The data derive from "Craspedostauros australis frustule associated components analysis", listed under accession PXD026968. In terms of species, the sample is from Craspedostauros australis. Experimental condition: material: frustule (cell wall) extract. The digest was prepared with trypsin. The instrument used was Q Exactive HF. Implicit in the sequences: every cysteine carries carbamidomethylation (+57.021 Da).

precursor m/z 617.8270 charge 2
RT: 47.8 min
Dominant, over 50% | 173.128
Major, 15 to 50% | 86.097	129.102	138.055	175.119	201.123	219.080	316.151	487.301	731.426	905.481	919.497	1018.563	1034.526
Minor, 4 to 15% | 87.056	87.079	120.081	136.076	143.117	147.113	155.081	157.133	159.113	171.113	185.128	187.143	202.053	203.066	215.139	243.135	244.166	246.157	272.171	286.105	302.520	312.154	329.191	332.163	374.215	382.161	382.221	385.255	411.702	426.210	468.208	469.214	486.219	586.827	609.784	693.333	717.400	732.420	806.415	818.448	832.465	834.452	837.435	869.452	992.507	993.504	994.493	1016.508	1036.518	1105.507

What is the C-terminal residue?
Arginine, i.e. R.

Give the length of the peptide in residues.
The peptide is 11 residues long.

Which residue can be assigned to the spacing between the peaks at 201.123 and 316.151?
The difference is 115.028, which corresponds to aspartate (D), residue mass 115.027.

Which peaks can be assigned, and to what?
175.119 (y1), 246.157 (y2), 374.215 (y3), 487.301 (y4), 731.426 (y6), 832.465 (y7), 919.497 (y8), 1034.526 (y9), 201.123 (b2), 316.151 (b3), 1016.508 (y9-H2O), 486.219 (b5-H2O), 173.128 (a2), 187.143 (TL-CO internal), 203.066 (DS internal), 215.139 (TL internal), 86.097 (imm L/I)

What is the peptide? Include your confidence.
{"SLDSTLMIQAR": "confident"}

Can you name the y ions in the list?
y1, y2, y3, y4, y6, y7, y8 and y9.

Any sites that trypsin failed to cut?
It has none.

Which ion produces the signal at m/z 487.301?
Ion y4 is the peak at m/z 487.301: the last 4 residues (IQAR), charge 1+.